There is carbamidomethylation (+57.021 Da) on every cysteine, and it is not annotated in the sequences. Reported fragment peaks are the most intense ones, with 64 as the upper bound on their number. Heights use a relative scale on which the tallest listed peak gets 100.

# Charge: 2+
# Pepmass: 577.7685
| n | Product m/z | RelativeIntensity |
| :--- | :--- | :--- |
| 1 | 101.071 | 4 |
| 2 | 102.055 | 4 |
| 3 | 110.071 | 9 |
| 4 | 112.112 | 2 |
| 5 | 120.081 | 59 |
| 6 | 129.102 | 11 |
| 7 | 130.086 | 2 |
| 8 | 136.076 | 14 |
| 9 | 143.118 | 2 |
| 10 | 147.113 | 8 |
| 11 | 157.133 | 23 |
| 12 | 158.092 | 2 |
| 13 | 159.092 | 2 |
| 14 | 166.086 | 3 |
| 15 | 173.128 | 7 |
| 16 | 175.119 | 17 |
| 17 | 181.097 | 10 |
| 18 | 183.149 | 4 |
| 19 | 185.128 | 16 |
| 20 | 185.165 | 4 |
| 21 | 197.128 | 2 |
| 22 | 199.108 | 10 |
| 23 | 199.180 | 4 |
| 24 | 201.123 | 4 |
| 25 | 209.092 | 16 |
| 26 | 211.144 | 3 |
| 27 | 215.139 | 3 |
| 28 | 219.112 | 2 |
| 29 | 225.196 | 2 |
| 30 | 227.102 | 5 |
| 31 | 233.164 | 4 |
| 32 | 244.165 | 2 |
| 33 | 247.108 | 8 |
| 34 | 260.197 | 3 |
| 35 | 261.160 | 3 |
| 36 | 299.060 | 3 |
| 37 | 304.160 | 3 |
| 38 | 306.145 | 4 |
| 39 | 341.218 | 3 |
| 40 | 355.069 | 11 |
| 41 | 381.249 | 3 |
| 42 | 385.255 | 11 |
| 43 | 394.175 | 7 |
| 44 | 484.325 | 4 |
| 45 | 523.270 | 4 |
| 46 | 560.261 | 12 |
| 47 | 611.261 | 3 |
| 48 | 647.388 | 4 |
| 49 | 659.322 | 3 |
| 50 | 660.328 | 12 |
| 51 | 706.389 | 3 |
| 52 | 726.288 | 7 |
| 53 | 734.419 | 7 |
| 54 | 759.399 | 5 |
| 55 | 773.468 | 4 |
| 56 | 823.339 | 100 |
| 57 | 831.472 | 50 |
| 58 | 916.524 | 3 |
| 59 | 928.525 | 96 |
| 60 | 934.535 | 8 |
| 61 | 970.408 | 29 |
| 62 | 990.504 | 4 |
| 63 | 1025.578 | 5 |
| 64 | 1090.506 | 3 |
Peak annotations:
ion	m/z
y1 +F	166.09
y4 +REC	611.26
y5 +D	726.29
y6 +P	823.34
y7 +F	970.41
b2 +AL	185.13
a2	157.13
immonium E	102.06
immonium F	120.08
Top candidate: ALFPDRECF 0.98
Mods: only the fixed ones; Molecular formula: C52H75N13O15S; Precursor mass error: -0.2 ppm; Intensity explained: 36%; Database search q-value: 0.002; Measured neutral mass: 1153.522 Da; Peptide ends: one end was not made by the enzyme; Residues whose order the peaks leave open: A1-L2, R6-C8

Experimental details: Material from Nicotiana benthamiana was analysed. Conditions of this sample: material: leaf nuclear fractions and isolated Cajal bodies; extract: fluorescence-activated sorted nuclei and particles, crosslink reversed; method: label-free, Orbitrap Exploris 480, top20 HCD; pooled peak list. Proteins were cut into peptides with trypsin. Fragments with a clear isotope pattern were recalculated as singly charged ions.